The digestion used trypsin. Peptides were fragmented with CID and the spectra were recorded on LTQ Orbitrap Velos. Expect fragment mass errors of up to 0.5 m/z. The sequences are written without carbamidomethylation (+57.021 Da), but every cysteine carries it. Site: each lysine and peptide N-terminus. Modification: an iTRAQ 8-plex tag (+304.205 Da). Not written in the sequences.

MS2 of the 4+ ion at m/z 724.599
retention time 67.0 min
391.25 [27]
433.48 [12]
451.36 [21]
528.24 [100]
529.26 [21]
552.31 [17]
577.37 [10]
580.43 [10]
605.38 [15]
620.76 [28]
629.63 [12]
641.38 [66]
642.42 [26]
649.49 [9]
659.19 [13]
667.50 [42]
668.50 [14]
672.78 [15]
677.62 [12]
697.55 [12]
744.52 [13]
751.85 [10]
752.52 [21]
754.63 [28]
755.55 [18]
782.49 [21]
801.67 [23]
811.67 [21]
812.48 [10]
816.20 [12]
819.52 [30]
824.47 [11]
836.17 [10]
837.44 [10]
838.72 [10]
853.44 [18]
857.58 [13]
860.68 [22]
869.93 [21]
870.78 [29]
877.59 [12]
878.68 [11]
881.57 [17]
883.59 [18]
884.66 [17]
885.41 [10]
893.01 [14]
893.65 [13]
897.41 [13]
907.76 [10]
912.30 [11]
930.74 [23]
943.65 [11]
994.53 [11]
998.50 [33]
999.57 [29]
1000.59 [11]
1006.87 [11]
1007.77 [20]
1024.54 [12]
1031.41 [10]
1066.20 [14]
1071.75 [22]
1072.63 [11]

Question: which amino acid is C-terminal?
R, arginine.

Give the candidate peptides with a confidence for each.
NGEFELM[Dioxidation]HVDEFIDELLHSER
ID confidence: fairly high

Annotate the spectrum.
391.25 is y3; 528.24 is y4; 529.26 is y4 isotope; 577.37 is a3; 605.38 is b3; 641.38 is y5; 642.42 is y5 isotope; 697.55 is b9²⁺; 751.85 is y12²⁺; 752.52 is b4; 801.67 is y13²⁺; 819.52 is b11²⁺; 869.93 is y14²⁺; 881.57 is b5; 883.59 is y7; 893.01 is b12²⁺; 994.53 is b6; 998.50 is y8; 1071.75 is b15²⁺